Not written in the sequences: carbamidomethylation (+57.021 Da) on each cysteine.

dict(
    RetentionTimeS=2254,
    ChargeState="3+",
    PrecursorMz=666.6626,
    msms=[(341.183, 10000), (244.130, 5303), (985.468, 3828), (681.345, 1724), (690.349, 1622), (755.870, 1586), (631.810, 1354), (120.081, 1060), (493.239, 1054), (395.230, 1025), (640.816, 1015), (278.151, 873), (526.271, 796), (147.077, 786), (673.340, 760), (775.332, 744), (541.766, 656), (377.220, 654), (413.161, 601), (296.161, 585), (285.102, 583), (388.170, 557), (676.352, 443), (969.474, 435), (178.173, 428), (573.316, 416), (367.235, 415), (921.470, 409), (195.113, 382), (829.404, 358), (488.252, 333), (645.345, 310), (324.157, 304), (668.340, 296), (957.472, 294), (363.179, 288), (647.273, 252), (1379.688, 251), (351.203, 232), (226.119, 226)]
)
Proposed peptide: M[+15.9949]HQPHQPLPPTVMFPPQ - 98%
Modifications: oxidation on M1
Formula: C91H136N24O23S2
Theoretical neutral mass: 1996.9652 Da
Observed mass: 1996.966 Da
Peak identities:
y3 341.183
y2 244.130
b8 985.468
b12-H2O++ 681.345
b12++ 690.349
b13++ 755.870
b11-H2O++ 631.810
immonium F 120.081
b8++ 493.239
internal-PPTV 395.230
b11++ 640.816
internal-PPT-H2O 278.151
internal-PPTVM 526.271
y1 147.077
internal-PPTVMF 673.340
b6 775.332
b9++ 541.766
b3 413.161
internal-PPT 296.161
b2 285.102
b6++ 388.170
internal-PHQPL 573.316
b8-CH4SO 921.470
internal-PP 195.113
b14++ 829.404
y4 488.252
y3-NH3 324.157
a8 957.472
internal-HQP 363.179
b5 647.273
b12 1379.688
y2-H2O 226.119

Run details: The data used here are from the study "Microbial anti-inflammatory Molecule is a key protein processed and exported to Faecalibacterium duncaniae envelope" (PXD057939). The origin of the sample is Faecalibacterium duncaniae. Experimental condition: strain: A2-165; medium: BHIS-GAC (brain heart infusion, yeast extract, glucose, acetate, cysteine); material: culture supernatant; extract: Oasis HLB solid-phase extraction, 10 kDa filtrate (peptides); time: 25 h (late stationary phase). No protease step here; the peptides were measured undigested. Recorded with HCD fragmentation (instrument: Orbitrap Fusion Lumos).